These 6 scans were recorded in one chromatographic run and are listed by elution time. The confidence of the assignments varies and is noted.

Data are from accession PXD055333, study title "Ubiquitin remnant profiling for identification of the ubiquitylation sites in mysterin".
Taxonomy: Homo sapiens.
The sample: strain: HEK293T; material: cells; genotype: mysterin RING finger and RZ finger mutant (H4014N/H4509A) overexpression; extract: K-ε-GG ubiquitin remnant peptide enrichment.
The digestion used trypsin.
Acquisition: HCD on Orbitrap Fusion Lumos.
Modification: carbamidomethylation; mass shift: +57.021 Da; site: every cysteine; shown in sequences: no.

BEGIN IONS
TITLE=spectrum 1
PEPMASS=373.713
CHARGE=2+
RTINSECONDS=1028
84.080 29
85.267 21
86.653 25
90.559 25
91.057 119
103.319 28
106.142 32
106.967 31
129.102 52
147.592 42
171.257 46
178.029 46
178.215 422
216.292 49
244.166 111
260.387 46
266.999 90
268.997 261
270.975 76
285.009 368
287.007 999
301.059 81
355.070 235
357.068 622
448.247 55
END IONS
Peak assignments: none made
Best candidate: none found
Neutral mass: 745.411 Da

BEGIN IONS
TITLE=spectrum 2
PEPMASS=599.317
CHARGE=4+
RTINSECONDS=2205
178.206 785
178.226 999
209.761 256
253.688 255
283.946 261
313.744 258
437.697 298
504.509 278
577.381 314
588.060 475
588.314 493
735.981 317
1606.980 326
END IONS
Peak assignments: none made
Best candidate: unassigned
Neutral mass: 2393.239 Da

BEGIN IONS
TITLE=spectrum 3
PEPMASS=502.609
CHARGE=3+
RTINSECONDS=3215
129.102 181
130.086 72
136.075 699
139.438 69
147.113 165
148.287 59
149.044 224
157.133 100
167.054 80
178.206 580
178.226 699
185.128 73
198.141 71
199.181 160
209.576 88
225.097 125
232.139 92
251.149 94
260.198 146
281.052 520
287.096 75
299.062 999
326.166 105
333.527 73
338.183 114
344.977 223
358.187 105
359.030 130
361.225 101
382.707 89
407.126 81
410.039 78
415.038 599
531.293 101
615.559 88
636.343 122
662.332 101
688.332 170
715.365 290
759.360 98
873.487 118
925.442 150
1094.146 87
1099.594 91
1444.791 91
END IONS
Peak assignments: none made
Best candidate: unknown
Neutral mass: 1504.805 Da

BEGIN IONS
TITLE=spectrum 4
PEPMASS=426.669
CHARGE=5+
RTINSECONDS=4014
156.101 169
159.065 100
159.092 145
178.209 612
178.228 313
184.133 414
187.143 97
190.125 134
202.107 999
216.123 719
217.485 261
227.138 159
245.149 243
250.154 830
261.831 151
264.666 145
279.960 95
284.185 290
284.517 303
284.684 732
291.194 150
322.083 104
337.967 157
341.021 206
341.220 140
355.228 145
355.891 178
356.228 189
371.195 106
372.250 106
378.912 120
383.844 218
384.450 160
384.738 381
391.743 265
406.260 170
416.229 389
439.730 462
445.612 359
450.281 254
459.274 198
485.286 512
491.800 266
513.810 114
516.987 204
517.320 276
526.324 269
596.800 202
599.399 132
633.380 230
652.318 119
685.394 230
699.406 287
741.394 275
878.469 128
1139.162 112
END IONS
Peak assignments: none made
Best candidate: unknown
Neutral mass: 2128.309 Da

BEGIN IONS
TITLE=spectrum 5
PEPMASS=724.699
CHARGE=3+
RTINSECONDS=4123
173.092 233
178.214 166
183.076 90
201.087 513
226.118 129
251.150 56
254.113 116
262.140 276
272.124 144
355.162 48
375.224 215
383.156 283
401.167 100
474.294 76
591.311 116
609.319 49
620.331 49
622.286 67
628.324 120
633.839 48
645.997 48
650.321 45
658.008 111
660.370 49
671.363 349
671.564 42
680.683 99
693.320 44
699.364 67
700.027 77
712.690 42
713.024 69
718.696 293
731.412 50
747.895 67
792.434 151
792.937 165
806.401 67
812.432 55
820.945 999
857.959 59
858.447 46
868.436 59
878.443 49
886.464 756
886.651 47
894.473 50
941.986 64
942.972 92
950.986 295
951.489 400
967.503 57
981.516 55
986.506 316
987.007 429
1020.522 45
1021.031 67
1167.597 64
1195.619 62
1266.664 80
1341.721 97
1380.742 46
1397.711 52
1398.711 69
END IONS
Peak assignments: none made
Best candidate: no reliable match
Neutral mass: 2171.075 Da

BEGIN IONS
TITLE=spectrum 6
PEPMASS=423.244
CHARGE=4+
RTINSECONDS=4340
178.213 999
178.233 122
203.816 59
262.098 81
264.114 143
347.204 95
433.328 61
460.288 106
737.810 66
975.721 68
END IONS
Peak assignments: none made
Best candidate: not identified
Neutral mass: 1688.947 Da